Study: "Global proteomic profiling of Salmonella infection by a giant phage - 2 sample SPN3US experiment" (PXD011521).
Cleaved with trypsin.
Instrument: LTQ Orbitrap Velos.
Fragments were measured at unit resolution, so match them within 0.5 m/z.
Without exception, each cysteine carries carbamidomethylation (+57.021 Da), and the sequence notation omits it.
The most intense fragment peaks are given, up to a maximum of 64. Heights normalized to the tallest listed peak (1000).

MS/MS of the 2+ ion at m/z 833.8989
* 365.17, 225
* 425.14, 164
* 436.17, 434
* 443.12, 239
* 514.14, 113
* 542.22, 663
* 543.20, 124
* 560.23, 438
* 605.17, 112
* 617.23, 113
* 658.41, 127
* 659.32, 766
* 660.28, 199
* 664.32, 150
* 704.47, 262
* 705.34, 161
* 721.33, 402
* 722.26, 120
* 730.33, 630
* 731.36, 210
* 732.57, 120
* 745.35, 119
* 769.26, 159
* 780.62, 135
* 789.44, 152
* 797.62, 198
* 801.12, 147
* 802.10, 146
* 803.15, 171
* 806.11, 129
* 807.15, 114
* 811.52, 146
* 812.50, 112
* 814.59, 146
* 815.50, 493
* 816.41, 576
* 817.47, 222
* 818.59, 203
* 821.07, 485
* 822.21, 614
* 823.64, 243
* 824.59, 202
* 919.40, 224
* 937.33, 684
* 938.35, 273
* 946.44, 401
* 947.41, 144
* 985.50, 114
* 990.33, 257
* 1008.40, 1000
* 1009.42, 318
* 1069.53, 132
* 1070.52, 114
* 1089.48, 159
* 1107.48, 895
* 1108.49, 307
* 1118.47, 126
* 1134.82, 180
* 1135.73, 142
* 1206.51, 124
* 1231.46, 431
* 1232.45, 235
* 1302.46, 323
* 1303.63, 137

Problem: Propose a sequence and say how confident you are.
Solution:
1. [Gln->pyro-Glu]-QFTTVVADTGDIAAM[Oxidation]K (99%)

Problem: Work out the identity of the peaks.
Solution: y3 at 365.17, y4 at 436.17, b4-H2O at 443.12, b5-H2O at 542.22, b5 at 560.23, b6 at 659.32, b6 isotope at 660.28, y6 at 664.32, y7 at 721.33, y7 isotope at 722.26, b7 at 730.33, b7 isotope at 731.36, y8 at 822.21, y9-H2O at 919.40, y9 at 937.33, y9 isotope at 938.35, b9 at 946.44, b9 isotope at 947.41, b10-H2O at 985.50, y10 at 1008.40, y10 isotope at 1009.42, y11-H2O at 1089.48, y11 at 1107.48, y11 isotope at 1108.49, b11 at 1118.47, y12 at 1206.51, b12 at 1231.46, b12 isotope at 1232.45, b13 at 1302.46, b13 isotope at 1303.63

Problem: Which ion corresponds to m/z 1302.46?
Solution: At m/z 1302.46 the ion is b13, which denotes the first 13 residues (QFTTVVADTGDIA), charge 1+.